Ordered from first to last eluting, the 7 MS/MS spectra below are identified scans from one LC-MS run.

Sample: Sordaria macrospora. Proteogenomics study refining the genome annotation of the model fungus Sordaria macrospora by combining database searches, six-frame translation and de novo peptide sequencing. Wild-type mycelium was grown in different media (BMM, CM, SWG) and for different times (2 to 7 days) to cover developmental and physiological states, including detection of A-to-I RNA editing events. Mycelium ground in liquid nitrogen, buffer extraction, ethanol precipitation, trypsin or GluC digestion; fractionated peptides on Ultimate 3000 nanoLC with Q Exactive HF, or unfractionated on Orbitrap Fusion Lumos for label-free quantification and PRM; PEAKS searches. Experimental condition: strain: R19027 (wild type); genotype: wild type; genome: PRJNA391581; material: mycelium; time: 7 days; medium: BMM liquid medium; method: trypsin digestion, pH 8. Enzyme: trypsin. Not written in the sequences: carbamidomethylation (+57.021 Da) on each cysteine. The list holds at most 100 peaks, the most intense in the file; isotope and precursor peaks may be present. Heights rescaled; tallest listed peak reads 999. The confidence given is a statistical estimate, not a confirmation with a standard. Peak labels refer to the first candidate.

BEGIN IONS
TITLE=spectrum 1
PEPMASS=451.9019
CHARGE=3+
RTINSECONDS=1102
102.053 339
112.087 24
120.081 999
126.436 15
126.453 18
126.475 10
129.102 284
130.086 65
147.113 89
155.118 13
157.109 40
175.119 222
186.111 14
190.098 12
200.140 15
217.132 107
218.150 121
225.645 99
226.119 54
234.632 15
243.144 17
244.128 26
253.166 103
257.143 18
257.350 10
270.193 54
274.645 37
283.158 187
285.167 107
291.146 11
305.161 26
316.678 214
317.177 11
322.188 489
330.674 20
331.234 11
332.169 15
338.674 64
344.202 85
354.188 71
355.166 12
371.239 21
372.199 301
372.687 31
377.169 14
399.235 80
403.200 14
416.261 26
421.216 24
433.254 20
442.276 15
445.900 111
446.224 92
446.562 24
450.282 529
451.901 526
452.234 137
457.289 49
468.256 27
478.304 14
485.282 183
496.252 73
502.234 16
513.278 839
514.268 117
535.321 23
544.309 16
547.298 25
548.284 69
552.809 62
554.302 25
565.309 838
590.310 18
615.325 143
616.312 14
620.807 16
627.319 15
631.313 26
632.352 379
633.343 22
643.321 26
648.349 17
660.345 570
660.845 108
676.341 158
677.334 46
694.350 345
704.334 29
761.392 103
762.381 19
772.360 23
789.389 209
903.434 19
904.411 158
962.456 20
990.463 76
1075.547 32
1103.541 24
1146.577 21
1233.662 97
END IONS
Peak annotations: 175.119 y1+, 322.188 y2+, 450.282 y3+, 225.645 y3++, 565.309 y4+, 283.158 y4++, 694.350 y5+, 421.216 y6++, 620.807 y9++, 270.193 b2+, 399.235 b3+, 513.278 b4+, 257.143 b4++, 660.345 b5+, 330.674 b5++, 789.389 b6+, 904.411 b7+, 157.109 y1-H2O+, 305.161 y2-NH3+, 433.254 y3-NH3+, 217.132 y3-NH3++, 547.298 y4-H2O+, 548.284 y4-NH3+, 274.645 y4-NH3++, 676.341 y5-H2O+, 338.674 y5-H2O++, 253.166 b2-NH3+, 496.252 b4-NH3+, 643.321 b5-NH3+, 772.360 b6-NH3+, 371.239 a3+, 485.282 a4+, 632.352 a5+, 761.392 a6+, 445.900 precursor-H2O+++, 446.224 precursor-NH3+++, 451.901 precursor+++, 244.128 DK internal, 112.087 imm. R-NH3, 120.081 imm. F, 446.562 precursor-NH3+++ isotope, 452.234 precursor+++ isotope
Proposed sequence: LRENFEDKFR
ID confidence: 0.99
Chemical formula: C60H92N18O18
Intensity explained: 72%
Cleavages seen: 9 of 9

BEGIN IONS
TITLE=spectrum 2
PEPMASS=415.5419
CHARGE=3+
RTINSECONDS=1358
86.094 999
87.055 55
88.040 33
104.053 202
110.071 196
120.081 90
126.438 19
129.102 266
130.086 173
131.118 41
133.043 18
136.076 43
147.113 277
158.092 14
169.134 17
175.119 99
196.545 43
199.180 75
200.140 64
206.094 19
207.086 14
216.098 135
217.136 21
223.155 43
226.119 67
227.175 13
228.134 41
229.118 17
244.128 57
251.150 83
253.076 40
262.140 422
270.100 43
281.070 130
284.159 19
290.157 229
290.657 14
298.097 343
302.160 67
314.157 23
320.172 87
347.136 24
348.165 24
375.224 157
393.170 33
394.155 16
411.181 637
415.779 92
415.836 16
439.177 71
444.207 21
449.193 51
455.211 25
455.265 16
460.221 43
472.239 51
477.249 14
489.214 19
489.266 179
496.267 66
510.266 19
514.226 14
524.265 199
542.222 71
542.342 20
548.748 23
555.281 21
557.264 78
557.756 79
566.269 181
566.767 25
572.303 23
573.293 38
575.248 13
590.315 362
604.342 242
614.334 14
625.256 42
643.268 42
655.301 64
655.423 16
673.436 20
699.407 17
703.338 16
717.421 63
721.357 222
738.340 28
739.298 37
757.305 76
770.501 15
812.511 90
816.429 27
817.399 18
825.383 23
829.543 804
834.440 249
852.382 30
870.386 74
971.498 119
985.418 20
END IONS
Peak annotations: 147.113 y1+, 262.140 y2+, 375.224 y3+, 489.266 y4+, 590.315 y5+, 721.357 y6+, 834.440 y7+, 971.498 y8+, 566.269 y9++, 411.181 b3+, 206.094 b3++, 524.265 b4+, 655.301 b5+, 129.102 y1-H2O+, 130.086 y1-NH3+, 244.128 y2-H2O+, 472.239 y4-NH3+, 572.303 y5-H2O+, 573.293 y5-NH3+, 703.338 y6-H2O+, 816.429 y7-H2O+, 477.249 y8-H2O++, 557.264 y9-H2O++, 557.756 y9-NH3++, 393.170 b3-H2O+, 738.340 b6-H2O+, 852.382 b7-H2O+, 496.267 a4+, 200.140 NI-CO internal, 216.098 TN internal, 223.155 HL-CO internal, 228.134 NI internal, 229.118 ID internal, 251.150 HL internal, 270.100 CH-CO internal, 298.097 CH internal, 347.136 MTN internal, 444.207 TNID internal, 460.221 LMTN internal, 542.222 CHLM internal, 87.055 imm. N, 88.040 imm. D, 104.053 imm. M, 110.071 imm. H, 133.043 imm. C(cam), 566.767 y9++ isotope
Proposed sequence: LCHLMTNIDK
ID confidence: 0.99
Chemical formula: C52H89N15O16S2
Intensity explained: 57%
Cleavages seen: 9 of 9

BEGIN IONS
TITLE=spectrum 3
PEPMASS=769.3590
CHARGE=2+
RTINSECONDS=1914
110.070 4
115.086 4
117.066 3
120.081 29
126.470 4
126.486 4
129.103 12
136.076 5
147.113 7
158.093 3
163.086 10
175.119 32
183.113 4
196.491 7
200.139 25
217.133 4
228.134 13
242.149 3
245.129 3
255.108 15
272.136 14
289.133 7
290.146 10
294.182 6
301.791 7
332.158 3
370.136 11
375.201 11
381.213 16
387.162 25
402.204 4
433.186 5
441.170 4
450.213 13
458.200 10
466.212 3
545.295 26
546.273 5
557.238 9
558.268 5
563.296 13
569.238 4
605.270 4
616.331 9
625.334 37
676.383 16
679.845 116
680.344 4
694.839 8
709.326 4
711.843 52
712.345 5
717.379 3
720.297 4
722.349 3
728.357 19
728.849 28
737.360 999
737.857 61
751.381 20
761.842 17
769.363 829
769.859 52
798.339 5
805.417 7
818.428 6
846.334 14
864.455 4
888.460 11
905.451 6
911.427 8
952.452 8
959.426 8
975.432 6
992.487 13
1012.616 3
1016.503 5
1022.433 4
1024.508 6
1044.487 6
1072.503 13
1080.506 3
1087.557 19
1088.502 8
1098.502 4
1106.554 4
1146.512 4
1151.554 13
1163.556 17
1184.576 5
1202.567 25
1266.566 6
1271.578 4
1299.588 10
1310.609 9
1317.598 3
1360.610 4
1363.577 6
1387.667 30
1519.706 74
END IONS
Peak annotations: 175.119 y1+, 450.213 y4+, 563.296 y5+, 676.383 y6+, 805.417 y7+, 952.452 y8+, 1080.506 y9+, 1151.554 y10+, 711.843 y12++, 272.136 b2+, 387.162 b3+, 458.200 b4+, 1088.502 b9+, 158.093 y1-NH3+, 289.133 y2-NH3+, 433.186 y4-NH3+, 546.273 y5-NH3+, 888.460 y8-CH4SO+, 1087.557 y10-CH4SO+, 679.845 y12-CH4SO++, 255.108 b2-NH3+, 370.136 b3-NH3+, 441.170 b4-NH3+, 798.339 b7-CH4SO+, 911.427 b8-CH4SO+, 1024.508 b9-CH4SO+, 737.360 precursor-CH4SO++, 769.363 precursor++, 680.344 y12-CH4SO++ isotope, 712.345 y12++ isotope, 737.857 precursor-CH4SO++ isotope, 769.859 precursor++ isotope
Proposed sequence: DRDAQM[Oxidation]EIIGSMR
ID confidence: 0.90
Chemical formula: C60H104N20O23S2
Intensity explained: 77%
Cleavages seen: 10 of 12
Looks chimeric with: NLFGNSSTTAPAETK [z=2] - 147.113 y1+, 228.134 b2+, 375.201 b3+, 545.295 y5+, 616.331 y6+, 717.379 y7+, 818.428 y8+, 905.451 y9+, 992.487 y10+, 1163.556 y12+

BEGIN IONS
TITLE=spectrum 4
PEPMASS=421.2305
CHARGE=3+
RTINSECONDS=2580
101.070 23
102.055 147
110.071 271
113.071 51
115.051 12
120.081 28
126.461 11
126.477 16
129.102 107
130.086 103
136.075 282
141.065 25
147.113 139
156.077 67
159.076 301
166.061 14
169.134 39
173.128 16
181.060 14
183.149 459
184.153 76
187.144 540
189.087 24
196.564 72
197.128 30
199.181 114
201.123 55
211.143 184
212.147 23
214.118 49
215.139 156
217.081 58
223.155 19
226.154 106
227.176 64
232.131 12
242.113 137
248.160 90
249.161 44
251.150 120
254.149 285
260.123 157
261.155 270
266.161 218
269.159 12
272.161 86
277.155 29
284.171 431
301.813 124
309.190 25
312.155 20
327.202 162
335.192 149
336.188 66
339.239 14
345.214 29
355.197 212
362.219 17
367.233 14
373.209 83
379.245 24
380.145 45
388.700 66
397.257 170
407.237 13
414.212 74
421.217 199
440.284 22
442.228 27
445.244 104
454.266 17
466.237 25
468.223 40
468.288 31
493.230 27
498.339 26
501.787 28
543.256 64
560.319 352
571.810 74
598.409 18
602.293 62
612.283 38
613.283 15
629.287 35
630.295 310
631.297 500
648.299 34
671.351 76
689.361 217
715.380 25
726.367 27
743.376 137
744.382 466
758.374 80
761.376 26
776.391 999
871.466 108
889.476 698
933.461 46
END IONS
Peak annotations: 147.113 y1+, 284.171 y2+, 397.257 y3+, 560.319 y4+, 689.361 y5+, 776.391 y6+, 388.700 y6++, 889.476 y7+, 445.244 y7++, 501.787 y8++, 159.076 b2+, 260.123 b3+, 373.209 b4+, 129.102 y1-H2O+, 130.086 y1-NH3+, 266.161 y2-H2O+, 379.245 y3-H2O+, 671.351 y5-H2O+, 758.374 y6-H2O+, 871.466 y7-H2O+, 571.810 y10-H2O++, 141.065 b2-H2O+, 242.113 b3-H2O+, 355.197 b4-H2O+, 232.131 a3+, 345.214 a4+, 173.128 LS-CO internal, 187.144 TI-CO internal, 189.087 SE-CO internal, 197.128 TI-H2O internal, 199.181 IL-CO internal, 201.123 LS internal, 215.139 TI internal, 217.081 SE internal, 223.155 LH-CO internal, 227.176 IL internal, 249.161 YL-CO internal, 251.150 LH internal, 254.149 GTI-H2O internal, 272.161 GTI internal, 277.155 YL internal, 380.145 SEY internal, 414.212 YLH internal, 493.230 LSEY internal, 543.256 EYLH internal, 102.055 imm. E, 110.071 imm. H, 136.075 imm. Y
Proposed sequence: TGTILSEYLHK
ID confidence: 0.99
Chemical formula: C57H92N14O18
Intensity explained: 63%
Cleavages seen: 9 of 10

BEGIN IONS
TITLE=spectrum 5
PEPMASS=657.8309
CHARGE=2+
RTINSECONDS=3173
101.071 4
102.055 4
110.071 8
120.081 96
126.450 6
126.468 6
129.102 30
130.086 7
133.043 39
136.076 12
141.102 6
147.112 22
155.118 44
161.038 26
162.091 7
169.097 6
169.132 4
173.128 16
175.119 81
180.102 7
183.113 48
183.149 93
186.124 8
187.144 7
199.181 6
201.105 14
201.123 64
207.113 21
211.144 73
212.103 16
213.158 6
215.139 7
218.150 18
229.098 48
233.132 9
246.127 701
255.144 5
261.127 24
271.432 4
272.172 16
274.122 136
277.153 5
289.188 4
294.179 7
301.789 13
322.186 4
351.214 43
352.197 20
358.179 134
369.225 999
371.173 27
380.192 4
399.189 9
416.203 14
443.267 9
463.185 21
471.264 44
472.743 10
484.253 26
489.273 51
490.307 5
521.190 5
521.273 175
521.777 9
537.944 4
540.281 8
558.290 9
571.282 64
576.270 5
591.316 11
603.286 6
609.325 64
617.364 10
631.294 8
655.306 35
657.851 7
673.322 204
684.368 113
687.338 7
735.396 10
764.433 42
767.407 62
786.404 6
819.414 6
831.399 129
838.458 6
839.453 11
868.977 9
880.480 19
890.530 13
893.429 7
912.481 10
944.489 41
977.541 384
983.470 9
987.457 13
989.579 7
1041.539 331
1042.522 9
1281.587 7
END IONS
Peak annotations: 175.119 y1+, 272.172 y2+, 369.225 y3+, 571.282 y5+, 684.368 y6+, 416.203 y7++, 944.489 y8+, 472.743 y8++, 1041.539 y9+, 521.273 y9++, 274.122 b2+, 371.173 b3+, 484.253 b4+, 631.294 b5+, 831.399 b7+, 255.144 y2-NH3+, 351.214 y3-H2O+, 352.197 y3-NH3+, 767.407 y7-CH4SO+, 977.541 y9-CH4SO+, 489.273 y9-CH4SO++, 133.043 a1+, 246.127 a2+, 173.128 LS-CO internal, 183.113 LS-H2O internal, 183.149 LP-CO internal, 201.123 LS internal, 211.144 LP internal, 233.132 LM[Oxidation]-CO internal, 261.127 LM[Oxidation] internal, 358.179 PLM[Oxidation] internal, 463.185 M[Oxidation]LSD internal, 471.264 LPLM[Oxidation] internal, 673.322 PLM[Oxidation]LSD internal, 521.777 y9++ isotope
Proposed sequence: CLPLM[Oxidation]LSDPPR
ID confidence: 0.99
Chemical formula: C56H95N15O17S2
Intensity explained: 83%
Cleavages seen: 9 of 10

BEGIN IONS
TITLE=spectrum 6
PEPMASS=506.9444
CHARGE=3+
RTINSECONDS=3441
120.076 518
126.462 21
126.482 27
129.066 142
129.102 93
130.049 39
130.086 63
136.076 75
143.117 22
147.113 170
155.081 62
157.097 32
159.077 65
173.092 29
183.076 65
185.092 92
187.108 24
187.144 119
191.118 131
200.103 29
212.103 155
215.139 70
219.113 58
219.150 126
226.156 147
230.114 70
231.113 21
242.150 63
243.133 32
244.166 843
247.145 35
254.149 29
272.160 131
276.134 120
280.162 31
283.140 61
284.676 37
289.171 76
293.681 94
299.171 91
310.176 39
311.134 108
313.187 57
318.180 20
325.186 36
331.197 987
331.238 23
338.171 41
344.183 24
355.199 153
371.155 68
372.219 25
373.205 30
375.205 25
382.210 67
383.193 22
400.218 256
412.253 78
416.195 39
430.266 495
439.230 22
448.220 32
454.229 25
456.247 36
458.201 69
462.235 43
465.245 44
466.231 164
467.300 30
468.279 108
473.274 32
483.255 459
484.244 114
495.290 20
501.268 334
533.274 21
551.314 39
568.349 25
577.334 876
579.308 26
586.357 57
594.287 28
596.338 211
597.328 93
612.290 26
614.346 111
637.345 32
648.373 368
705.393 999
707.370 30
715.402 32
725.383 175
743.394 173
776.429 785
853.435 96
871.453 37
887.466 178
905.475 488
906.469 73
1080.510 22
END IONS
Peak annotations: 147.113 y1+, 244.166 y2+, 331.197 y3+, 430.266 y4+, 577.334 y5+, 289.171 y5++, 648.373 y6+, 705.393 y7+, 776.429 y8+, 905.475 y9+, 159.077 b2+, 272.160 b3+, 400.218 b4+, 501.268 b5+, 614.346 b6+, 743.394 b7+, 871.453 b9+, 129.102 y1-H2O+, 130.086 y1-NH3+, 226.156 y2-H2O+, 313.187 y3-H2O+, 157.097 y3-H2O++, 412.253 y4-H2O+, 280.162 y5-H2O++, 887.466 y9-H2O+, 254.149 b3-H2O+, 382.210 b4-H2O+, 383.193 b4-NH3+, 483.255 b5-H2O+, 484.244 b5-NH3+, 596.338 b6-H2O+, 597.328 b6-NH3+, 725.383 b7-H2O+, 853.435 b9-H2O+, 473.274 a5+, 586.357 a6+, 715.402 a7+, 129.066 AG internal, 185.092 SP internal, 187.108 VS internal, 187.144 TI-CO internal, 191.118 AF-CO internal, 200.103 AGA internal, 212.103 QT-H2O internal, 215.139 TI internal, 219.113 AF internal, 219.150 FV-CO internal, 230.114 QT internal, 242.150 LQ internal, 243.133 IE internal, 247.145 FV internal, 276.134 GAF internal, 299.171 GLQ internal, 318.180 AFV internal, 344.183 TIE internal, 375.205 GAFV internal
Proposed sequence: TGLQTIEAGAFVSPK
ID confidence: 0.99
Chemical formula: C68H111N17O22
Intensity explained: 81%
Cleavages seen: 13 of 14

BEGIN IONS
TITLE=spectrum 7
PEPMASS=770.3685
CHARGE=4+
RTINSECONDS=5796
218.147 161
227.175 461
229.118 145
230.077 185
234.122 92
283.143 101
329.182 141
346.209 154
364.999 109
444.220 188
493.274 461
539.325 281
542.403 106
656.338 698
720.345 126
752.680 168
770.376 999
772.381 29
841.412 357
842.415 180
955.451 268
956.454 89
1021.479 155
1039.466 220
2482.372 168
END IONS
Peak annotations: 218.147 y2+, 346.209 y3+, 493.274 y4+, 656.338 y5+, 841.412 y7+, 955.451 y8+, 227.175 b2+, 329.182 y3-NH3+, 1039.466 y9-NH3+, 229.118 LD internal, 230.077 DN internal, 842.415 y7+ isotope, 956.454 y8+ isotope
Proposed sequence: ILDNFDSVESVVHAAFYDTNANYFQAK
ID confidence: 0.90
Chemical formula: C140H200N34O45
Intensity explained: 58%
Cleavages seen: 7 of 26